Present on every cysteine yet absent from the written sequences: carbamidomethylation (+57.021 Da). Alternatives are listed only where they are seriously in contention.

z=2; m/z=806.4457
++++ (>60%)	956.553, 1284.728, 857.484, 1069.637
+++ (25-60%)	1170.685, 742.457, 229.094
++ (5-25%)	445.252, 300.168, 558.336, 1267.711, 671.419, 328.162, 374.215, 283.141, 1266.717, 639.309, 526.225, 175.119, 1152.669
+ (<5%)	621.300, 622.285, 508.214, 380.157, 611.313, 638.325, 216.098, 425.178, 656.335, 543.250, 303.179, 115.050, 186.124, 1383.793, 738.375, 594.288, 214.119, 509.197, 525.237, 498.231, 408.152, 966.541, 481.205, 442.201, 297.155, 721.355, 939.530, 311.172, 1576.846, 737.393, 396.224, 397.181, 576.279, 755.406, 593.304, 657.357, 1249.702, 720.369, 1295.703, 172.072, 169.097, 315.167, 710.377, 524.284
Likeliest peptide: GGNVNTLVDALIAAQR
Chance of being right: 99%
Competing matches: nothing close
PTMs: none; Precursor error: +1.8 ppm; Bond coverage: 14 of 15; Measured neutral mass: 1610.877 Da; Specificity: one end was not made by the enzyme
Peak identities: 175.119 y1 | 303.179 y2 | 374.215 y3 | 445.252 y4 | 558.336 y5 | 671.419 y6 | 742.457 y7 | 857.484 y8 | 956.553 y9 | 1069.637 y10 | 1170.685 y11 | 1284.728 y12 | 1383.793 y13 | 115.050 b2 | 229.094 b3 | 328.162 b4 | 442.201 b5 | 543.250 b6 | 656.335 b7 | 755.406 b8 | 939.530 y9-NH3 | 1152.669 y11-H2O | 1266.717 y12-H2O | 1267.711 y12-NH3 | 425.178 b5-NH3 | 525.237 b6-H2O | 526.225 b6-NH3 | 638.325 b7-H2O | 639.309 b7-NH3 | 737.393 b8-H2O | 738.375 b8-NH3 | 300.168 a4 | 172.072 GN internal | 186.124 NV-CO internal | 214.119 NV internal | 216.098 NT internal | 297.155 VNT-H2O internal | 315.167 VNT internal

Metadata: The digest was prepared with trypsin. The mass spectrometer was Orbitrap Exploris 480.